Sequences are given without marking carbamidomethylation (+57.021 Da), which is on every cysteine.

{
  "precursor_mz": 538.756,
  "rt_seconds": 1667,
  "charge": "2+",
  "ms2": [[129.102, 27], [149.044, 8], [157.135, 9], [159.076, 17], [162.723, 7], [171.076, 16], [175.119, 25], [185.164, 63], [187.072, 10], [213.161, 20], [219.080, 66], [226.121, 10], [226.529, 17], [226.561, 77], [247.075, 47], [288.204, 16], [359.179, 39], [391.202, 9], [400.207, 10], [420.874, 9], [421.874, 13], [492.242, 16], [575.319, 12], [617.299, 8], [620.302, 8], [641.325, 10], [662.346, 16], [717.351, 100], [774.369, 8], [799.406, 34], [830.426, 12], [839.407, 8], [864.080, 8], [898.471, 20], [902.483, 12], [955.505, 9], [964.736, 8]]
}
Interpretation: DMLPQSTER, confident
Molecular formula: C43H73N13O17S
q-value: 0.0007
Precursor neutral mass: 1075.497 Da
Peak annotations:
y6	717.351
a2	219.080
b2	247.075
y6^2	359.179
y1	175.119
y4	492.242
y7	830.426
y5	620.302

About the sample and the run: Derived from Fomitopsis pinicola. Digestion protease: trypsin. Acquired on Orbitrap Exploris 480.